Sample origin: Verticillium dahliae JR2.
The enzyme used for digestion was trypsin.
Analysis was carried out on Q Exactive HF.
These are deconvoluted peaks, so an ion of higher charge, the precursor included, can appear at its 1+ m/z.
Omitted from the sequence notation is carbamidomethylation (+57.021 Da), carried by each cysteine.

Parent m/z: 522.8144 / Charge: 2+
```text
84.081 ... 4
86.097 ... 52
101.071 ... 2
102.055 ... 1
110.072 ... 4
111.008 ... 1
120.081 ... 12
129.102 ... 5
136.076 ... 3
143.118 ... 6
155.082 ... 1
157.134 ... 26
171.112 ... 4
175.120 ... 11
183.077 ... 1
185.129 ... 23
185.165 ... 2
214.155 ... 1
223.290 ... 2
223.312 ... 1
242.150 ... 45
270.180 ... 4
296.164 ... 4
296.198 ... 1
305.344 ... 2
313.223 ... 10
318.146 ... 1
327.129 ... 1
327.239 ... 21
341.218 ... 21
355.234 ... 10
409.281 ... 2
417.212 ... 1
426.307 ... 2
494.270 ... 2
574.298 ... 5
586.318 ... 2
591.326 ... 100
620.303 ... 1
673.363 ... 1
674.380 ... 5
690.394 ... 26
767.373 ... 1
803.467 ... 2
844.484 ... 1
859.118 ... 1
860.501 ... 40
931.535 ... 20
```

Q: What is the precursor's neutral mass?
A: From (m/z − 1.00728) × 2 we get 1043.614 Da.

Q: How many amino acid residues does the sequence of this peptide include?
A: 10 residues long.

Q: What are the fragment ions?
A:
175.12: y1 +R
494.27: y4 +GYV
591.33: y5 +P
296.16: y5^2
690.39: y6 +V
860.50: y8 +GL
931.54: y9 +A
185.13: b2 +IA
242.15: b3 +G
355.23: b4 +L
574.30: y5-NH3
673.36: y6-NH3
157.13: a2
214.16: a3
327.24: a4
143.12: internal GL-CO
155.08: internal PG
171.11: internal GL
270.18: internal GLV
318.15: internal PGY
341.22: internal AGLV
417.21: internal VPGY
86.10: L/I immonium
136.08: Y immonium

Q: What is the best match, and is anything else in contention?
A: IAGLVPGYVR
Conf.: near certain